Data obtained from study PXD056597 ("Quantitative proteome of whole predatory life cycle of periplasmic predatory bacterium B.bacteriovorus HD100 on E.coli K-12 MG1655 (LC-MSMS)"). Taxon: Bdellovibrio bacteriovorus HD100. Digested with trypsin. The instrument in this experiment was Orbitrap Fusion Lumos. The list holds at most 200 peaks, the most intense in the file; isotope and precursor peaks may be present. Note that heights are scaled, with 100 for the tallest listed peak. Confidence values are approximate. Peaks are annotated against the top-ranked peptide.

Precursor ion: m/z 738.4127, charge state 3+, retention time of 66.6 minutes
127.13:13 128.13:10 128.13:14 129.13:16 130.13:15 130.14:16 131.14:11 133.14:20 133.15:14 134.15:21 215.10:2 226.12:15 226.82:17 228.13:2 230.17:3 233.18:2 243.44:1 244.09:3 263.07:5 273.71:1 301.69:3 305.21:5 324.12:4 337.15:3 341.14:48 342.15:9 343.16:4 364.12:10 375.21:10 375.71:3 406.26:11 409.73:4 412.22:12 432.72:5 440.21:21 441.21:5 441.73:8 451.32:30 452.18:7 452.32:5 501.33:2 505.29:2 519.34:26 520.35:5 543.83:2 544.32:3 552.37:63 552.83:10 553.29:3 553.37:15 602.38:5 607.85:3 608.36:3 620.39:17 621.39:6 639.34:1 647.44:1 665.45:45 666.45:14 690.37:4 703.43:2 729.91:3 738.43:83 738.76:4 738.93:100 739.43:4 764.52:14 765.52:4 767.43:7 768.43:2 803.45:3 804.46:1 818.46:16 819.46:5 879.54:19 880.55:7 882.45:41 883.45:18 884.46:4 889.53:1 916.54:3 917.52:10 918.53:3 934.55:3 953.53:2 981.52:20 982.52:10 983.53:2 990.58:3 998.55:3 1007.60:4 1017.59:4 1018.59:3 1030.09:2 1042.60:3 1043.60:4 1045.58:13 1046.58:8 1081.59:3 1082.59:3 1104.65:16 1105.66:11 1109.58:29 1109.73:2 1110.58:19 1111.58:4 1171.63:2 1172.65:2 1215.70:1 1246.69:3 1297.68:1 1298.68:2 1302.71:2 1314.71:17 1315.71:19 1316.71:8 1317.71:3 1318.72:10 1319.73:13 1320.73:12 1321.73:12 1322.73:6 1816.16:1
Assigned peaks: 127.13: reporter, 128.13: reporter, 128.13: reporter, 129.13: reporter, 130.13: reporter, 130.14: reporter, 131.14: reporter, 133.14: reporter, 133.15: reporter, 134.15: reporter, 215.10: internal DV, 226.12: internal QP, 228.13: internal VQ, 244.09: internal QD, 263.07: internal M(+15.99)D, 305.21: cleaved tag, 341.14: internal PQD, 342.15: internal PQD M+1, 343.16: internal DVQ, 364.12: internal TM(+15.99)D, 406.26: b1, 440.21: internal DVQP, 441.21: internal DVQP M+1, 451.32: y1, 452.32: y1 M+1, 501.33: b2-H2O, 519.34: b2, 520.35: b2 M+1, 543.83: y7-H2O 2+, 544.32: y7-NH3 2+, 552.37: y2, 552.83: y7 2+, 553.29: internal PQDVI, 553.37: y2 M+1, 602.38: b3-H2O, 607.85: y8-H2O 2+, 608.36: y8-H2O 2+ M+1, 620.39: b3, 621.39: b3 M+1, 647.44: y3-H2O, 665.45: y3, 666.45: y3 M+1, 703.43: b4-CH4SO, 739.43: a4, 764.52: y4, 765.52: y4 M+1, 767.43: b4, 768.43: b4 M+1, 818.46: b5-CH4SO, 819.46: b5-CH4SO M+1, 879.54: y5, 880.55: y5 M+1, 882.45: b5, 883.45: b5 M+1, 884.46: b5 M+2, 917.52: b6-CH4SO, 918.53: b6-CH4SO M+1, 953.53: a6, 981.52: b6, 982.52: b6 M+1, 983.53: b6 M+2, 990.58: y6-NH3, 1007.60: y6, 1045.58: b7-CH4SO, 1046.58: b7-CH4SO M+1, 1081.59: a7, 1082.59: a7 M+1, 1104.65: y7, 1105.66: y7 M+1, 1109.58: b7, 1110.58: b7 M+1, 1111.58: b7 M+2
Peptide: (+304.21)-TITM(+15.99)DVQPQDVITK(+304.21)
Assignment confidence: 99%
Lower-ranked matches: none in contention
Mods: a TMTpro tag on the N-terminus, oxidation on M4 and a TMTpro tag on K14
Monoisotopic mass: 2212.2270 Da
Error: -4.9 ppm
From protein: Band 7 protein (Bd2304, Q6MKS9)
Species: Bdellovibrio bacteriovorus
Precursor neutral mass: 2212.216 Da
Residues whose order the peaks leave open: none
Another precursor seems to contribute: (+304.21)-EAGQLLANSLR, 2+, precursor 738.43. Ions: 690.37: b4, 803.45: b5, 916.54: b6, 1042.60: y10